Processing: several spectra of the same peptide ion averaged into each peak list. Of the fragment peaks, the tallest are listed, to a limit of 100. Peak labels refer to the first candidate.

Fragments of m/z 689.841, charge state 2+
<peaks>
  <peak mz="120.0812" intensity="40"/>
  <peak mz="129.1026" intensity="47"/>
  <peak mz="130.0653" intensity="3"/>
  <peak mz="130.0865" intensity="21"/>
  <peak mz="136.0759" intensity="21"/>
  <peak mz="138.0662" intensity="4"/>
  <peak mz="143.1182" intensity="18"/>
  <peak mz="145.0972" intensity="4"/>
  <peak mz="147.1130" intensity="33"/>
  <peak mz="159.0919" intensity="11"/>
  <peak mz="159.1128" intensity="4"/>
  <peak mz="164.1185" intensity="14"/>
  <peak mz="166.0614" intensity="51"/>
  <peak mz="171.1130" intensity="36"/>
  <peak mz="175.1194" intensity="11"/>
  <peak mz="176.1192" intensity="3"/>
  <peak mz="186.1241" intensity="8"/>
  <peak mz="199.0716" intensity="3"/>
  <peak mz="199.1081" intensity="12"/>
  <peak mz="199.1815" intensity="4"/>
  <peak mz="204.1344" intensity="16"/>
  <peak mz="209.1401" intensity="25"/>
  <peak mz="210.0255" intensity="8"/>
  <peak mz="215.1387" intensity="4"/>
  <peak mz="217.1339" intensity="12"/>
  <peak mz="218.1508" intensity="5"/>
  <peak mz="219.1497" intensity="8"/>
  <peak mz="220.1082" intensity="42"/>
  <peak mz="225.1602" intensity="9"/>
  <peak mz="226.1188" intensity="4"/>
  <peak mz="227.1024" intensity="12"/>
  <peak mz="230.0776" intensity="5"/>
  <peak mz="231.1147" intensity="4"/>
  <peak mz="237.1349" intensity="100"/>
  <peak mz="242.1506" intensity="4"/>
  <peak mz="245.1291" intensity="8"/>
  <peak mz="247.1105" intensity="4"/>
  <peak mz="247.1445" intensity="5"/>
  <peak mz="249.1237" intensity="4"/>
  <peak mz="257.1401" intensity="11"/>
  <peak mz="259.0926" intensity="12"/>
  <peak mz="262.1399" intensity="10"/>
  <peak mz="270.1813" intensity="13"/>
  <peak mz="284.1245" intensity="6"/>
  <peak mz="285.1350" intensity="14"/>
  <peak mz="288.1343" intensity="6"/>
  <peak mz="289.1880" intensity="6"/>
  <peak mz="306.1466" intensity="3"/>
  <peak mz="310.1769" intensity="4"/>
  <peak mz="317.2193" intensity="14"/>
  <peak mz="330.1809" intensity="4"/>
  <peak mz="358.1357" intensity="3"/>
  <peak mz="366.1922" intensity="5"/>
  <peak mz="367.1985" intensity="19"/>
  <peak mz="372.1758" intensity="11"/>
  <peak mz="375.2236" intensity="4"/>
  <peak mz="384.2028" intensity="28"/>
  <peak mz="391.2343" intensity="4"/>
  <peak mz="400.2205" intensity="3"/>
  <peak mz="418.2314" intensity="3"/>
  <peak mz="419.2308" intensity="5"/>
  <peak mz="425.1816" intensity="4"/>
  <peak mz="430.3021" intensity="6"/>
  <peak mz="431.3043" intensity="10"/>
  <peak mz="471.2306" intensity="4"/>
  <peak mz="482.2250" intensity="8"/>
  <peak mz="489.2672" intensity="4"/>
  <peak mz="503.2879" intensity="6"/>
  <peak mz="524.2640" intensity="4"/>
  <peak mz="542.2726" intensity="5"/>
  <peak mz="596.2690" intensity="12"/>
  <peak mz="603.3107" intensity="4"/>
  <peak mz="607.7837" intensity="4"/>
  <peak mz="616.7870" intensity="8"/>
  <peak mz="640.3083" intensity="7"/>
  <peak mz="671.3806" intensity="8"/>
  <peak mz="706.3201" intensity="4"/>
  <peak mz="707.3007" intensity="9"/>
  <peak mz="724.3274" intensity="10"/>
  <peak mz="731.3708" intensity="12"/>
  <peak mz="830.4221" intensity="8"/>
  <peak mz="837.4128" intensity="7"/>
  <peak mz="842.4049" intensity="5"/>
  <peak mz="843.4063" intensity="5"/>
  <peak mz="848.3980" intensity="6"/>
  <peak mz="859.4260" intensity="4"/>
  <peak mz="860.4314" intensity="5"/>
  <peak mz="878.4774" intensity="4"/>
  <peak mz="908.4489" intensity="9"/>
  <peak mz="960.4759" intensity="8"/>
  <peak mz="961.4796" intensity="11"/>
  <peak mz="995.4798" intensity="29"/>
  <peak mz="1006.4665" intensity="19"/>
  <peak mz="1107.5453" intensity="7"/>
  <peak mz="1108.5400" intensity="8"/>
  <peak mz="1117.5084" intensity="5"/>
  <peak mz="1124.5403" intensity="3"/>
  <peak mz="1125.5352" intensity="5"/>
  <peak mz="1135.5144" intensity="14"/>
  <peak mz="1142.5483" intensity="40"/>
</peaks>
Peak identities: [(147.1130, "y1 +K"), (310.1769, "y2 +Y"), (367.1985, "y3 +G"), (482.2250, "y4 +D"), (596.2690, "y5 +N"), (724.3274, "y6 +Q"), (837.4128, "y7 +I"), (908.4489, "y8 +A"), (995.4798, "y9 +S"), (1142.5483, "y10 +F"), (640.3083, "y11++ +H"), (237.1349, "b2 +VH"), (384.2028, "b3 +F"), (471.2306, "b4 +S"), (542.2726, "b5 +A"), (616.7870, "b11++"), (129.1026, "y1-H2O"), (130.0865, "y1-NH3"), (706.3201, "y6-H2O"), (707.3007, "y6-NH3"), (1124.5403, "y10-H2O"), (366.1922, "b3-H2O"), (524.2640, "b5-H2O"), (607.7837, "b11-H2O++"), (209.1401, "a2"), (230.0776, "int. ND"), (242.1506, "int. IQ"), (257.1401, "int. HF-CO"), (285.1350, "int. HF"), (288.1343, "int. FSA-H2O"), (306.1466, "int. FSA"), (358.1357, "int. QND"), (400.2205, "int. SAIQ"), (419.2308, "int. FSAI"), (120.0812, "F immonium"), (136.0759, "Y immonium")]
Putative peptide: VHFSAIQNDGYK (confidence 99%)
Modified residues: none
Chemical formula: C62H91N17O19
Monoisotopic mass: 1377.6677 Da
Intensity explained: 49%
Cleavages seen: 11 of 11
Source protein: Cold shock protein CspA (cspA, P0A9X9)
Residues: 32-43

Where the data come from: Organism(s): Escherichia coli. The technique used to fragment the peptides was HCD.